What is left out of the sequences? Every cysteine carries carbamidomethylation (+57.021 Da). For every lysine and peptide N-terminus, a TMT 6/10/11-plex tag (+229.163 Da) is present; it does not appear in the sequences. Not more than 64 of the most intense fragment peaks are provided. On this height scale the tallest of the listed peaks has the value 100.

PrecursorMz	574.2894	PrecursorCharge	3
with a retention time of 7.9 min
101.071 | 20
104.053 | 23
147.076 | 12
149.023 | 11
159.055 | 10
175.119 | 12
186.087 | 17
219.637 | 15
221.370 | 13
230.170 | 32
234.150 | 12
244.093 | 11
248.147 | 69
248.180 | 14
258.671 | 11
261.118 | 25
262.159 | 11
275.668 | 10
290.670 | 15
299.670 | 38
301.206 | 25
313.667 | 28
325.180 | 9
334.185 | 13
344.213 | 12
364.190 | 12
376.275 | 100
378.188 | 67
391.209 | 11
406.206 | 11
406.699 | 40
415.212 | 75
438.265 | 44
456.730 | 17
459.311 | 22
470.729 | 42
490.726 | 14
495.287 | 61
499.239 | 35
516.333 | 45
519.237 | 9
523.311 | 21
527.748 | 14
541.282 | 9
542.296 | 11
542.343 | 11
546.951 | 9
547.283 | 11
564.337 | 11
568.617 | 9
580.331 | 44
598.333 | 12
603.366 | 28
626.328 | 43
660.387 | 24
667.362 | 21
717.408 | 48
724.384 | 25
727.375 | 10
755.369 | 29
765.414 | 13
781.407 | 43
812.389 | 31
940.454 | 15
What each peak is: 376.275 is y1 +K, 523.311 is y2 +M(+15.99), 262.159 is y2^2+, 580.331 is y3 +G, 290.670 is y3^2+, 667.362 is y4 +S, 334.185 is y4^2+, 724.384 is y5 +G, 781.407 is y6 +G, 391.209 is y6^2+, 301.206 is b1 +A, 438.265 is b2 +H, 219.637 is b2^2+, 495.287 is b3 +G, 248.147 is b3^2+, 626.328 is b4 +M, 313.667 is b4^2+, 755.369 is b5 +E, 378.188 is b5^2+, 812.389 is b6 +G, 406.699 is b6^2+, 940.454 is b7 +Q, 470.729 is b7^2+, 499.239 is b8^2+ +G, 527.748 is b9^2+ +G, 459.311 is y2-CH4SO, 516.333 is y3-CH4SO, 258.671 is y3-CH4SO^2+, 603.366 is y4-CH4SO, 325.180 is y4-H2O^2+, 660.387 is y5-CH4SO, 717.408 is y6-CH4SO, 490.726 is b8-NH3^2+, 519.237 is b9-NH3^2+, 598.333 is a4, 727.375 is a5, 568.617 is precursor-NH3^3+, 186.087 is int(GQ), 101.071 is imm Q, 104.053 is imm M, 230.170 is tag ion
Leading candidate: AHGMEGQGGSGM(+15.99)K (0.99)
Monoisotopic mass: 1719.8438 Da
Share of listed intensity explained: 76%
Cleavages seen: 12 of 12
Measured neutral mass: 1719.846 Da
Order not shown by the fragments: none

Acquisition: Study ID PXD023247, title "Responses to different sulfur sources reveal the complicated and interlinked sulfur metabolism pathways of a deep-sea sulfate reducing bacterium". In terms of species, the sample is from Oceanidesulfovibrio marinus. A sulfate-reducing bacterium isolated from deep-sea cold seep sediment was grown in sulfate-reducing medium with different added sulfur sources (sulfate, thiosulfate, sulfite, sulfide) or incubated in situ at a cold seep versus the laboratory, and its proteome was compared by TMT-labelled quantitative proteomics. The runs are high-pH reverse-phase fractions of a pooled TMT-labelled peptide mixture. Sample details: run type: fraction series; strain: CS1; material: cells. The protease here was trypsin. Which instrument and fragmentation? Q Exactive Plus and HCD.